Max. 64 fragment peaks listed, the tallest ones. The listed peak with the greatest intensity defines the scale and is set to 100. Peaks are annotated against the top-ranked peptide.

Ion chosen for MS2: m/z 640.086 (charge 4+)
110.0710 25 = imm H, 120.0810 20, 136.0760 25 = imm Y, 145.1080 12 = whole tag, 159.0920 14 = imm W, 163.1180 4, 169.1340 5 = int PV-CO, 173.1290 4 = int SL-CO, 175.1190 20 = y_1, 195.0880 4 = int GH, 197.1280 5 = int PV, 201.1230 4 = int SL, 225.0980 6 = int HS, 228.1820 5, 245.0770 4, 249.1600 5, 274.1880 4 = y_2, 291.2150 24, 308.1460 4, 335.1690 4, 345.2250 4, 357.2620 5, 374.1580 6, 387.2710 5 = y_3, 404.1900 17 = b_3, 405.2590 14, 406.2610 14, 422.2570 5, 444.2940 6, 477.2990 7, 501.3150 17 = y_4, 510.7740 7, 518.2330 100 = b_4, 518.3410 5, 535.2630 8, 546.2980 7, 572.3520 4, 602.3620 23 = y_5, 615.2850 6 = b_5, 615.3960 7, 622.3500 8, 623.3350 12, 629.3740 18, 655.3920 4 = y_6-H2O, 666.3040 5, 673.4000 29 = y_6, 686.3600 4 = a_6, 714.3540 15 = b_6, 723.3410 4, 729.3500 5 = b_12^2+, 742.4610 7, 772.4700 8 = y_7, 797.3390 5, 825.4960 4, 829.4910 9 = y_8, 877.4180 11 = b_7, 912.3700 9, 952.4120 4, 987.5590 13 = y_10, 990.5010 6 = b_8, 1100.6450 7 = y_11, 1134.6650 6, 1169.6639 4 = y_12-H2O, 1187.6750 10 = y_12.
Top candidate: [+144.1021]-SGDNPVYIWGHSLGTGVATNLVR
Reliability: almost certain
Chemical formula: C111[13C]3H177N32[15N]O34
Calculated monoisotopic mass: 2556.3207 Da
Intensity explained: 63%
Cleavages seen: 17 of 22
Stretches of unproven order: S1-D3, W9-H11, G14-T15

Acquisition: Organism: Mus musculus. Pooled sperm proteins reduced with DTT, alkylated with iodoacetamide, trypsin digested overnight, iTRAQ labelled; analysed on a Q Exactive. Conditions of this sample: material: sperm; itraq mix: Cmtm4 knockout and wild type. Digest: trypsin. Data acquired on Q Exactive.